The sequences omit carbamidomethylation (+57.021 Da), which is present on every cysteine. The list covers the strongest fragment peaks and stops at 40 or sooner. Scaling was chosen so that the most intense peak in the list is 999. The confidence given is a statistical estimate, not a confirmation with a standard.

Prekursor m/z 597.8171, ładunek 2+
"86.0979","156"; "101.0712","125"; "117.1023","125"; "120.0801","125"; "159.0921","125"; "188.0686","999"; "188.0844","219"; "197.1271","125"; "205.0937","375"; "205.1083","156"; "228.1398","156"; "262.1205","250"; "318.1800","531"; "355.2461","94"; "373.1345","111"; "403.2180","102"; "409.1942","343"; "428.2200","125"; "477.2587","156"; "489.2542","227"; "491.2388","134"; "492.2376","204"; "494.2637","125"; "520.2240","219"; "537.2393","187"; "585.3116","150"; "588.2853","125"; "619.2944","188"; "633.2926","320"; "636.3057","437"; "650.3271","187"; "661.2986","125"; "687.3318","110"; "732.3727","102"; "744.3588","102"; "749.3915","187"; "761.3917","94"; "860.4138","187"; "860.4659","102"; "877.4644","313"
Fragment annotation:
205.0937: y1 +W
318.1800: y2 +L
489.2542: b4
636.3057: b5 +F
749.3915: b6 +L
877.4644: b7 +Q
619.2944: b5-NH3
732.3727: b6-NH3
860.4138: b7-NH3
537.2393: internal QFNF
86.0979: immonium L/I
101.0712: immonium Q
120.0801: immonium F
159.0921: immonium W
Interpretation: VQFNFLQLW - firm
Calculated mass: 1193.6233 Da
Matched intensity: 40%
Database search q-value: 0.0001
Taxon: Homo sapiens
Residues whose order the peaks leave open: V1-N4

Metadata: Origin (species): Homo sapiens. Proteolysis: trypsin. Spectrometer: TripleTOF 5600.